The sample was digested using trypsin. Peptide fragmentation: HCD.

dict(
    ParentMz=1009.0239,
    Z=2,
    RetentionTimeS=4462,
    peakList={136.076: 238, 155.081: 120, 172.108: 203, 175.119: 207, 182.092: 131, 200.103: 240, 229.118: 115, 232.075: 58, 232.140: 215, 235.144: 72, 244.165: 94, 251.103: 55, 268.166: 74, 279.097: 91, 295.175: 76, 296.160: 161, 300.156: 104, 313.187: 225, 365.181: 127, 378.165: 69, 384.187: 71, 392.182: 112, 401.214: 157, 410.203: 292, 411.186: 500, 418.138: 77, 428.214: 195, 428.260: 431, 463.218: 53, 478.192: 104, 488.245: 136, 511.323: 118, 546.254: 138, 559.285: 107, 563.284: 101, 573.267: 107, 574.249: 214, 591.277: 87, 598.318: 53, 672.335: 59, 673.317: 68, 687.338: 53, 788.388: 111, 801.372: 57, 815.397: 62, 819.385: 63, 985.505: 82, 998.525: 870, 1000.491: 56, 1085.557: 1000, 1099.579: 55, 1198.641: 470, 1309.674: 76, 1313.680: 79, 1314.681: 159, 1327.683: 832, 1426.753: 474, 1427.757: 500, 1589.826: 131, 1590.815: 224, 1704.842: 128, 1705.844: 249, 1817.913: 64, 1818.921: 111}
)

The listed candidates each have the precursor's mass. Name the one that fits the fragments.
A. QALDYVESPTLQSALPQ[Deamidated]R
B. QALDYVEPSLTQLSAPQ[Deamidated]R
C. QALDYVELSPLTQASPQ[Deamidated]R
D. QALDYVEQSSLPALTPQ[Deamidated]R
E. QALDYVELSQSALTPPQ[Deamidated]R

It's C: QALDYVELSPLTQASPQ[Deamidated]R.

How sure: secure, 99%
Marked peaks:
175.119 → y1
401.214 → y3
488.245 → y4
559.285 → y5
687.338 → y6
788.388 → y7
998.525 → y9
1085.557 → y10
1198.641 → y11
1327.683 → y12
1426.753 → y13
1589.826 → y14
1704.842 → y15
1817.913 → y16
200.103 → b2
313.187 → b3
428.214 → b4
591.277 → b5
819.385 → b7
384.187 → y3-NH3
1309.674 → y12-H2O
182.092 → b2-H2O
295.175 → b3-H2O
296.160 → b3-NH3
410.203 → b4-H2O
411.186 → b4-NH3
573.267 → b5-H2O
574.249 → b5-NH3
672.335 → b6-H2O
673.317 → b6-NH3
801.372 → b7-H2O
172.108 → a2
563.284 → a5
1000.491 → prec-NH3(2+)
229.118 → internal LD
251.103 → internal DY-CO
279.097 → internal DY
300.156 → internal ALD
378.165 → internal DYV
392.182 → internal LDY
463.218 → internal ALDY
598.318 → internal PLTQAS
136.076 → imm. Y
1427.757 → y13 M+1
1705.844 → y15 M+1
1818.921 → y16 M+1